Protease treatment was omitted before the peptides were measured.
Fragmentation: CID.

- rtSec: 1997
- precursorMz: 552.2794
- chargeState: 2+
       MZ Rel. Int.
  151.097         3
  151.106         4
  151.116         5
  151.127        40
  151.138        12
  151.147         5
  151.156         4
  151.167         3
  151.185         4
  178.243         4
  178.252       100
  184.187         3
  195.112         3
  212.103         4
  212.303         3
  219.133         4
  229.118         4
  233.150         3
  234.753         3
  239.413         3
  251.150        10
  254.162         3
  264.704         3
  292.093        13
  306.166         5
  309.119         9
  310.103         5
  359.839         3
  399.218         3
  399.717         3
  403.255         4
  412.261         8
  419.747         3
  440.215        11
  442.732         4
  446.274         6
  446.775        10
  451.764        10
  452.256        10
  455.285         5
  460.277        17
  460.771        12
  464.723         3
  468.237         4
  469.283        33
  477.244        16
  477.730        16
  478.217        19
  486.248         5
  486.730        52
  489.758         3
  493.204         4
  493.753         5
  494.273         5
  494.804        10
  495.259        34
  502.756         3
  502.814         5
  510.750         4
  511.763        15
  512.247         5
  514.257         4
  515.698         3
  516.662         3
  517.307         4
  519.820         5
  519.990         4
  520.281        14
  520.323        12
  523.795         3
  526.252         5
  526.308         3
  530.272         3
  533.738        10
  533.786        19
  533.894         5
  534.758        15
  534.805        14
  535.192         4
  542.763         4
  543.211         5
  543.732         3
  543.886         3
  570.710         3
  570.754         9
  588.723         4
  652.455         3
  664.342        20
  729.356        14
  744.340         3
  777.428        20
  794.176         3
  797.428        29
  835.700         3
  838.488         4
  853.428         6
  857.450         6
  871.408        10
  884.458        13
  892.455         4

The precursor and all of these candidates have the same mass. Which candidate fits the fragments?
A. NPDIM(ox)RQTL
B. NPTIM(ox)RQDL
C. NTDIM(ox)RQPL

NPDIM(ox)RQTL, choice A.

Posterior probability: 99%
What each peak is: b2 = 212.10, y2 = 233.15, b3-H2O = 309.12, b3-NH3 = 310.10, b4 = 440.22, b8-H2O++ = 477.73, b8-NH3++ = 478.22, y8-H2O++ = 486.25, b8++ = 486.73, y8++ = 495.26, y4 = 517.31, precursor-CH4SO++ = 520.28, y5 = 664.34, y6 = 777.43, b7 = 871.41, y7 = 892.46